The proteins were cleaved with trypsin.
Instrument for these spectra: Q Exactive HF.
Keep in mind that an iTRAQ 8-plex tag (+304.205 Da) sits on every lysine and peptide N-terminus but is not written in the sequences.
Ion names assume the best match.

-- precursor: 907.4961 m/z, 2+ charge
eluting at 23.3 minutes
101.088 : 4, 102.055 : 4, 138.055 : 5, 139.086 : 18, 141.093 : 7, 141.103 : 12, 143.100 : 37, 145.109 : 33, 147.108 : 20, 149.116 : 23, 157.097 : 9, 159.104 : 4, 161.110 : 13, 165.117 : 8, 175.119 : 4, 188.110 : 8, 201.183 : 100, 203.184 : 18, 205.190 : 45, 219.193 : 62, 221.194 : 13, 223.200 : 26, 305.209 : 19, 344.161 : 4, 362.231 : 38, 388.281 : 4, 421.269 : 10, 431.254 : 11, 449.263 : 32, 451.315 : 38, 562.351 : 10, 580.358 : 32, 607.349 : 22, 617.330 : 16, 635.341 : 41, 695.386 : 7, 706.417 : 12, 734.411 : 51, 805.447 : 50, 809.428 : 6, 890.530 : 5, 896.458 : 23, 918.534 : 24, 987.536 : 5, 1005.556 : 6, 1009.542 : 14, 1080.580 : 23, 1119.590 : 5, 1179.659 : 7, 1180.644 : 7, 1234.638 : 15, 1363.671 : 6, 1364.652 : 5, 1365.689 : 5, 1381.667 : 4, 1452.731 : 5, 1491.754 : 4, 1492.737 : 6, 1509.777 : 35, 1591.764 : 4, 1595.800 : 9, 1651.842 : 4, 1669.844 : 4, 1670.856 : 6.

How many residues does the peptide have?
The peptide has 11 residues.

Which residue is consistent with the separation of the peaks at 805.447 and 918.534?
With a residue mass of 113.084, leucine or isoleucine (L/I) matches the gap of 113.087.

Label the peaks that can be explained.
- 451.315: y1 +K
- 580.358: y2 +E
- 695.386: y3 +D
- 809.428: y4 +N
- 896.458: y5 +S
- 1009.542: y6 +L
- 1080.580: y7 +A
- 1179.659: y8 +V
- 362.231: b1 +G
- 449.263: b2 +S
- 635.341: b3 +W
- 734.411: b4 +V
- 805.447: b5 +A
- 918.534: b6 +L
- 1005.556: b7 +S
- 1234.638: b9 +ND
- 1363.671: b10 +E
- 562.351: y2-H2O
- 431.254: b2-H2O
- 617.330: b3-H2O
- 421.269: a2
- 607.349: a3
- 706.417: a4
- 890.530: a6
- 102.055: imm(E)
- 305.209: whole tag

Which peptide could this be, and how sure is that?
GSWVALSNDEK [secure]